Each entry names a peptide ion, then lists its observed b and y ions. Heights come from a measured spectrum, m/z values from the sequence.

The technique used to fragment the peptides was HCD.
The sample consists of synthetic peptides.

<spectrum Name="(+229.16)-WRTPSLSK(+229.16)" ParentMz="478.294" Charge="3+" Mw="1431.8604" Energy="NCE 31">
<mz>232.158 286.679 337.203 376.276 380.742 416.250 429.245 463.308 485.787 509.316 529.303 576.392 663.424 673.398 760.477 861.524</mz>
<intensity>29 294 206 294 118 59 118 1000 59 29 88 353 235 29 412 88</intensity>
<annotation>"y2++" "b2++" "b3++" "y1" "y5++" "b1" "b5++" "y2" "b6++" "y7++" "b7++" "y3" "y4" "b3" "y5" "y6"</annotation>
</spectrum>

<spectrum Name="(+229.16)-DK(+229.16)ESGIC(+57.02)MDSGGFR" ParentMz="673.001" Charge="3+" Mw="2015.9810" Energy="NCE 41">
<mz>175.119 322.187 345.197 351.731 379.209 416.252 436.230 459.768 488.279 523.262 544.821 624.837 638.289 690.357 702.455 747.870 769.330 791.386 819.897 831.498 836.903 848.408 918.530 921.942 929.360 975.551 1042.444 1088.635 1099.466 1186.498 1315.541</mz>
<intensity>480 40 280 40 30 140 100 120 370 1000 190 200 120 30 10 210 120 40 30 40 80 30 20 50 150 50 30 30 60 110 40</intensity>
<annotation>"y1" "y2" "b1" "b2++" "y3" "b3++" "y4" "b4++" "b5++" "y5" "b6++" "b7++" "y6" "b8++" "b2" "b9++" "y7" "b10++" "b11++" "b3" "y13++" "b12++" "b4" "b13++" "y8" "b5" "y9" "b6" "y10" "y11" "y12"</annotation>
</spectrum>

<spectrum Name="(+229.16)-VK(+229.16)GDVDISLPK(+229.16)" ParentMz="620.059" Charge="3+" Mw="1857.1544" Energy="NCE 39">
<mz>237.168 329.239 343.752 372.263 376.276 429.776 473.328 479.310 536.824 586.413 593.366 636.882 673.445 693.424 765.469 786.529 858.545 901.556 1000.624 1072.640 1272.756</mz>
<intensity>90 40 30 10 130 590 880 50 1000 70 150 320 140 60 30 90 20 30 30 40 10</intensity>
<annotation>"y2++" "b1" "b2++" "b3++" "y1" "b4++" "y2" "b5++" "b6++" "y3" "b7++" "b8++" "y4" "b9++" "y10++" "y5" "b4" "y6" "y7" "b6" "b8"</annotation>
</spectrum>

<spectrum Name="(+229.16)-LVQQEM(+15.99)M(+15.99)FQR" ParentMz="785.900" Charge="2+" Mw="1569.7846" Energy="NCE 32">
<mz>175.119 303.178 343.254 442.323 450.246 570.381 597.281 698.440 744.317 827.482 974.518 1121.553 1129.476 1228.545 1396.680</mz>
<intensity>460 90 1000 710 180 410 50 320 50 540 120 40 70 80 20</intensity>
<annotation>"y1" "y2" "b1" "b2" "y3" "b3" "y4" "b4" "y5" "b5" "b6" "b7" "y8" "y9" "b9"</annotation>
</spectrum>

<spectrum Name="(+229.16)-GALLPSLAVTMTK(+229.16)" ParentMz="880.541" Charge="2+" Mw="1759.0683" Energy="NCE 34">
<mz>287.192 358.229 376.276 471.313 477.323 584.397 588.847 608.364 681.450 709.412 768.482 808.480 879.517 881.566 952.603 992.601 1051.671 1079.633 1152.719 1176.686 1289.770 1384.807 1402.854</mz>
<intensity>60 290 180 830 170 1000 20 110 10 190 50 90 120 80 70 30 50 30 20 470 60 10 30</intensity>
<annotation>"b1" "b2" "y1" "b3" "y2" "b4" "y9++" "y3" "b5" "y4" "b6" "y5" "y6" "b7" "b8" "y7" "b9" "y8" "b10" "y9" "y10" "b12" "y11"</annotation>
</spectrum>

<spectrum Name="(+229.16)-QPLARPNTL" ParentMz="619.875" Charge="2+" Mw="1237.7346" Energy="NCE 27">
<mz>233.150 358.229 398.256 441.264 444.245 503.803 554.327 568.366 600.346 639.403 671.383 784.468 795.504 881.520</mz>
<intensity>20 1000 200 10 110 30 80 50 20 50 30 20 30 680</intensity>
<annotation>"y2" "b1" "b5++" "y8++" "y4" "b7++" "b8++" "b3" "y5" "b4" "y6" "y7" "b5" "y8"</annotation>
</spectrum>